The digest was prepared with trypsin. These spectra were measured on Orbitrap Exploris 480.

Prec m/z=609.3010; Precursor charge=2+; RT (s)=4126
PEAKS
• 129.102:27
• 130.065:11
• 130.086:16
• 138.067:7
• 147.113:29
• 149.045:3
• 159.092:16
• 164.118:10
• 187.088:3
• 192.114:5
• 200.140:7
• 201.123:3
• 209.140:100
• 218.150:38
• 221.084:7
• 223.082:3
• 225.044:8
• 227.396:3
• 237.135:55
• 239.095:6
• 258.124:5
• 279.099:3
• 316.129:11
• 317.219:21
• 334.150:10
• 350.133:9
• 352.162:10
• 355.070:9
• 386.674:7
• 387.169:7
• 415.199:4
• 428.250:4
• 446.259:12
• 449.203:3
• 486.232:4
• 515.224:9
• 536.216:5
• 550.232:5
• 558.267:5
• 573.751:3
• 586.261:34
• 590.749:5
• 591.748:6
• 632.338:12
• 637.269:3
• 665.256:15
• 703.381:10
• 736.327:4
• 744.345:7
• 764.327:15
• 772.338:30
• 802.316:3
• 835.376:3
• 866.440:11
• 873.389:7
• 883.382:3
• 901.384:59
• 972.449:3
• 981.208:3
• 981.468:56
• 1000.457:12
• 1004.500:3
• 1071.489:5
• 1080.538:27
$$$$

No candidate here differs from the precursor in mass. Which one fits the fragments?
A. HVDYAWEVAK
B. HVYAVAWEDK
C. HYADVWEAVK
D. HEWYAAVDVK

Which one? A, HVDYAWEVAK.

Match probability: 0.99
Peak identities:
m/z 129.102: y1-H2O
m/z 130.086: y1-NH3
m/z 147.113: y1
m/z 159.092: immonium W
m/z 200.140: y2-H2O
m/z 201.123: y2-NH3
m/z 209.140: a2
m/z 218.150: y2
m/z 237.135: b2
m/z 258.124: int AW
m/z 279.099: int DY
m/z 316.129: int WE
m/z 317.219: y3
m/z 334.150: b3-H2O
m/z 350.133: int DYA
m/z 352.162: b3
m/z 386.674: b6²⁺
m/z 387.169: int AWE
m/z 415.199: int WEV
m/z 428.250: y4-H2O
m/z 446.259: y4
m/z 449.203: int VDYA
m/z 486.232: int AWEV
m/z 515.224: b4
m/z 536.216: int DYAW
m/z 550.232: int YAWE
m/z 558.267: a5
m/z 586.261: b5
m/z 632.338: y5
m/z 703.381: y6
m/z 744.345: a6
m/z 772.338: b6
m/z 866.440: y7
m/z 873.389: a7
m/z 901.384: b7
m/z 981.468: y8
m/z 1000.457: b8
m/z 1071.489: b9
m/z 1080.538: y9